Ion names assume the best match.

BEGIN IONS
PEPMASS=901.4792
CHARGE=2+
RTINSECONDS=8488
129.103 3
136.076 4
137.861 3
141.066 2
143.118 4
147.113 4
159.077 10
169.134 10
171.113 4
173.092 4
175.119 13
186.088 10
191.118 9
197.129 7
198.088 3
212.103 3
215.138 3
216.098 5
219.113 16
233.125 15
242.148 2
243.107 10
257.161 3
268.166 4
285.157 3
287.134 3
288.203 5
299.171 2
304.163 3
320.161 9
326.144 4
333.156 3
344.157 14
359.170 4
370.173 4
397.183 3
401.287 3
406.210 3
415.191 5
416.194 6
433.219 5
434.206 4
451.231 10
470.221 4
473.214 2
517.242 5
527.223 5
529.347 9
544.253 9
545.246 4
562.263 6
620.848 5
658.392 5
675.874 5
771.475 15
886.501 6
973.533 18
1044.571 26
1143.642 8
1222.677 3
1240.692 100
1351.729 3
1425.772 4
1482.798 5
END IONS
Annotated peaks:
y1 +R 175.12
y2 +I 288.20
y3 +L 401.29
y4 +Q 529.35
y5 +E 658.39
y6 +I 771.48
y7 +D 886.50
y8 +S 973.53
y9 +A 1044.57
y10 +V 1143.64
y11 +P 1240.69
y11^2 620.85
y13 +GQ 1425.77
y14 +G 1482.80
b2 +FA 219.11
b3 +T 320.16
b5 +GG 434.21
b6 +Q 562.26
y11-18 1222.68
y12-17 1351.73
y12-18^2 675.87
b4-18 359.17
b5-18 416.19
b6-18 544.25
a2 191.12
a5 406.21
TG-18 internal 141.07
VA-28 internal 143.12
TG internal 159.08
PV-28 internal 169.13
VA internal 171.11
AT internal 173.09
GQ internal 186.09
PV internal 197.13
TGG-18 internal 198.09
TGG internal 216.10
QL internal 242.15
GGQ internal 243.11
PVA internal 268.17
ATGG internal 287.13
TGGQ internal 344.16
Candidates, best first:
1. FATGGQPVASDIEQLIR (prob. 99%)
Modifications: none
Calculated mass: 1800.9370 Da
Matched intensity: 80%
Cleavages seen: 15 of 16
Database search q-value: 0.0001
Species: Caenorhabditis elegans
Neutral mass: 1800.944 Da
Order not shown by the fragments: F1-A2

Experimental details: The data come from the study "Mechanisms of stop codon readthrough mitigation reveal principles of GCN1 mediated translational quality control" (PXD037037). Species in the dataset: Caenorhabditis elegans and Homo sapiens. Protease: trypsin. Run on Q Exactive HF, fragmented with HCD.